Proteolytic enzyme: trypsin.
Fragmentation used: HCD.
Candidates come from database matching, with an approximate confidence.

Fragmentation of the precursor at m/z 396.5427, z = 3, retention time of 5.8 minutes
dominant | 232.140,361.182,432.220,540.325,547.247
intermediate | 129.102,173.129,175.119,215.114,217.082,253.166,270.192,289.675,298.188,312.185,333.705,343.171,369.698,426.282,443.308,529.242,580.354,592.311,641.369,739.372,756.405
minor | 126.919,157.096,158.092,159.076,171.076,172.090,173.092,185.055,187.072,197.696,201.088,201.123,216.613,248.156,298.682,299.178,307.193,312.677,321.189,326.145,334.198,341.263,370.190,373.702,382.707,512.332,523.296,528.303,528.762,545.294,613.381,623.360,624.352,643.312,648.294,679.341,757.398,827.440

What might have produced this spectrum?
IRVGNTDAEGR
Conf.: 99%

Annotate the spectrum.
y1 175.12, y2 232.14, y3 361.18, y4 432.22, y4 2+ 216.61, y5 547.25, y6 648.29, b2 270.19, b4 426.28, b5 540.33, b6 641.37, b6 2+ 321.19, b7 756.41, b8 827.44, y1-NH3 158.09, y2-NH3 215.11, y3-H2O 343.17, y3-H2O 2+ 172.09, y5-H2O 529.24, y10-H2O 2+ 528.76, b2-NH3 253.17, b5-NH3 523.30, b6-H2O 623.36, b6-NH3 624.35, b6-H2O 2+ 312.19, b6-NH3 2+ 312.68, b7-NH3 739.37, b7-H2O 2+ 369.70, b7-NH3 2+ 370.19, a3 341.26, a5 512.33, a6 613.38, int. VG-CO 129.10, int. VG 157.10, int. DA-CO 159.08, int. AE-CO 173.09, int. DA 187.07, int. AE 201.09, int. TD 217.08

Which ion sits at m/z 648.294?
The annotation at m/z 648.294 is y6, which stands for the last 6 residues (TDAEGR), charge 1+.